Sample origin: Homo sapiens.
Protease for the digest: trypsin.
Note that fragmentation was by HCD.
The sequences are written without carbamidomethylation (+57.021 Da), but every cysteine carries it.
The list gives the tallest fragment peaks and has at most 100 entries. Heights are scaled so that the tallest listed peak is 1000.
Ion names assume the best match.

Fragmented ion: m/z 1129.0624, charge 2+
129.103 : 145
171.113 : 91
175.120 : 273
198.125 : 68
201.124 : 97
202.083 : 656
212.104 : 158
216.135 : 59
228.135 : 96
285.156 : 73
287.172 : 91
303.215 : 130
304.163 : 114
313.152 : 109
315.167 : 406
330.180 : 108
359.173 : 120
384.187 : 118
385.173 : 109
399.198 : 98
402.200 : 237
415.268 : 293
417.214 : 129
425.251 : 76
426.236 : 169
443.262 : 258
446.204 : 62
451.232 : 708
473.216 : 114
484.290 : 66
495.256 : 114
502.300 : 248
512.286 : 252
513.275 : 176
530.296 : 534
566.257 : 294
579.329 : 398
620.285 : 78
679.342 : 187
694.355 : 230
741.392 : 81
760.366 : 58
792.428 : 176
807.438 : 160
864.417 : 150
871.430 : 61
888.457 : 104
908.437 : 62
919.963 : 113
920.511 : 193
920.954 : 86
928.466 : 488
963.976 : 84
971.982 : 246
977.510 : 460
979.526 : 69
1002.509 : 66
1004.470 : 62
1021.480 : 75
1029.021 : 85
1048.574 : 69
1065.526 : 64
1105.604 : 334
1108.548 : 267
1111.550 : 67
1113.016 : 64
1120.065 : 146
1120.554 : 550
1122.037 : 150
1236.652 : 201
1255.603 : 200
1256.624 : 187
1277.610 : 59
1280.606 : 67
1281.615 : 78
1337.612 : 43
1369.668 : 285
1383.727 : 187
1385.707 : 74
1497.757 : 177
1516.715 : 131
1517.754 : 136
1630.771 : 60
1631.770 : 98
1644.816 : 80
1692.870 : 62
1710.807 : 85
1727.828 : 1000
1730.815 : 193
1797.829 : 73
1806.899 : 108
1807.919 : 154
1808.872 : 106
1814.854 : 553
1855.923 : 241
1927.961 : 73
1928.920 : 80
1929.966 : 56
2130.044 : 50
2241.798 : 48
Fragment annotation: 175.120 y1, 198.125 b2-H2O, 201.124 internal-IS, 202.083 internal-SN, 212.104 internal-PN, 216.135 b2, 228.135 internal-NI, 304.163 y2, 313.152 b3-NH3, 315.167 internal-SNI, 330.180 b3, 359.173 internal-PNF, 402.200 internal-SNIS, 415.268 a4, 425.251 b4-H2O, 426.236 b4-NH3, 443.262 b4, 446.204 internal-SPNF, 451.232 y3, 473.216 internal-PNFN, 502.300 a5, 512.286 b5-H2O, 513.275 b5-NH3, 530.296 b5, 566.257 y4, 620.285 internal-PNFNF, 679.342 y5, 741.392 b7, 792.428 y6, 864.417 y14++, 871.430 b8-NH3, 888.457 b8, 977.510 y8, 1002.509 b9, 1021.480 y17++, 1108.548 y9, 1120.065 precursor-H2O++, 1120.554 precursor-NH3++, 1255.603 y10, 1280.606 b11, 1281.615 b11 isotope, 1337.612 b12, 1369.668 y11, 1516.715 y12, 1630.771 y13, 1631.770 y13 isotope, 1710.807 y14-NH3, 1727.828 y14, 1797.829 y15-NH3, 1806.899 b16, 1814.854 y15, 1927.961 y16
Best match: KSNISPNFNFMGQLLDFER
Match confidence: 0.99
Modifications: none | Chemical formula: C101H153N27O30S | Calculated mass: 2256.0997 Da | Precursor error: +4.7 ppm | Explained intensity: 63% | Order not shown by the fragments: K1-S2